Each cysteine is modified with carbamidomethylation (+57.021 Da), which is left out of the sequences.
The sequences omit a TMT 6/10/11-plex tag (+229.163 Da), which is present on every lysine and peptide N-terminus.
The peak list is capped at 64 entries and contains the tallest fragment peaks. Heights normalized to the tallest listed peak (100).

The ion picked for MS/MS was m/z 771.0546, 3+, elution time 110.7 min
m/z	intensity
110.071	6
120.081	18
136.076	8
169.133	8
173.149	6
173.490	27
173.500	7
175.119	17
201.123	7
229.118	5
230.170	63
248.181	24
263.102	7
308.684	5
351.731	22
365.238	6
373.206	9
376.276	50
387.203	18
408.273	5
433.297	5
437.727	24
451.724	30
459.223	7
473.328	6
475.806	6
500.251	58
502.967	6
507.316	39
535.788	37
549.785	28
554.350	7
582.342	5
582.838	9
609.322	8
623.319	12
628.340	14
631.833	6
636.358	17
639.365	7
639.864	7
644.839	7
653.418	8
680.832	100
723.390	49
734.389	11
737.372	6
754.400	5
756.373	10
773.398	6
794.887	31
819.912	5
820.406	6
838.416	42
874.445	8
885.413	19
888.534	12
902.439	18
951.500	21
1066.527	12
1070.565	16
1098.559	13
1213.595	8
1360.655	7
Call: EREEEPVFDLDSEMK
Match confidence: 0.99
Chemical formula: C94[13C]8H161N21[15N]2O35S | Precursor error: -1.5 ppm | Intensity explained: 68% | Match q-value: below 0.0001 | Observed mass: 2310.142 Da | Order not shown by the fragments: E1-E4
Peaks accounted for: immonium F at 120.08, internal DL-CO at 201.12, internal DL at 229.12, whole tag at 230.17, internal FD at 263.10, y1 at 376.28, b4(2+) at 387.20, b5(2+) at 451.72, internal PVFD at 459.22, b6(2+) at 500.25, y2 at 507.32, b7(2+) at 549.79, b8(2+) at 623.32, y3 at 636.36, b9(2+) at 680.83, y4 at 723.39, b10(2+) at 737.37, b4-NH3 at 756.37, b4 at 773.40, b11(2+) at 794.89, y5-H2O at 820.41, y5 at 838.42, a5 at 874.45, b5-NH3 at 885.41, b5 at 902.44, y6 at 951.50, y7 at 1066.53, a7 at 1070.57, b7 at 1098.56, y8 at 1213.60, b9 at 1360.66

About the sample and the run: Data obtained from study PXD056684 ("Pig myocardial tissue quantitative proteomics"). Organism: Sus scrofa domesticus. Sample conditions: strain: Large White; material: myocardial tissue. Proteolytic enzyme: trypsin. Spectra were recorded on Orbitrap Fusion using HCD fragmentation.